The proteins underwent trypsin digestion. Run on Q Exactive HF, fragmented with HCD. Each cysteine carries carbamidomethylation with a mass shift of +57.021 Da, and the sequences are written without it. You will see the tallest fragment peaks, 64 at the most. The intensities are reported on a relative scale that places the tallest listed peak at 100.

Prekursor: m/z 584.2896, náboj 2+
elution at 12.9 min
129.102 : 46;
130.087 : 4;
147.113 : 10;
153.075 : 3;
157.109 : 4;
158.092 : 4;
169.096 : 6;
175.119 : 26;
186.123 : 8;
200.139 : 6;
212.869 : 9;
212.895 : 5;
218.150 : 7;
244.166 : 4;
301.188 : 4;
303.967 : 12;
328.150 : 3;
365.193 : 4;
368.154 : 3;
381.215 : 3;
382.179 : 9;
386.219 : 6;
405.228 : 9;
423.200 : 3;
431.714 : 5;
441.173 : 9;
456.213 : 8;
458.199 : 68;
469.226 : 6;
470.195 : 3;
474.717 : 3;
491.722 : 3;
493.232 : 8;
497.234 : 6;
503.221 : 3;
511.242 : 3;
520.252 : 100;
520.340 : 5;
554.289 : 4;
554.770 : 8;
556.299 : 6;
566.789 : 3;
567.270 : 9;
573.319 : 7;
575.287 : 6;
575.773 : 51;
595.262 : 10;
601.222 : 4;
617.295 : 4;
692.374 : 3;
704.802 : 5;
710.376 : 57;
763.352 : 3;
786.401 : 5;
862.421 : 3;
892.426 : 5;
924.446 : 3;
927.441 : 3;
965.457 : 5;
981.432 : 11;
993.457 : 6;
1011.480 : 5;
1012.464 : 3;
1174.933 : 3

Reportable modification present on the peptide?
None to report.

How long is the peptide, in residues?
It has 10 residues.

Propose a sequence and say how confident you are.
{"RGEDHPAVMR": 0.99}

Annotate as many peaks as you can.
157.11 (y1-H2O), 158.09 (y1-NH3), 169.10 (int. PA), 175.12 (y1), 382.18 (b7++), 405.23 (y3), 423.20 (b8-NH3++), 431.71 (b8++), 441.17 (b4-NH3), 458.20 (b4), 497.23 (b9++), 556.30 (y5-NH3), 573.32 (y5), 575.29 (precursor-H2O++), 575.77 (precursor-NH3++), 595.26 (b5), 710.38 (y6), 763.35 (b7), 862.42 (b8), 993.46 (b9), 1011.48 (y9)

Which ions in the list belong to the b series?
b4, b5, b7, b8 and b9.

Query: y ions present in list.
y1, y3, y5, y6 and y9.

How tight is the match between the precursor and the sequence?
By calculation the m/z is 584.2880, which means an error of +2.7 ppm.

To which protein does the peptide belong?
HIRA-interacting protein 3 (HIRIP3, Q9BW71), residues 419 to 428.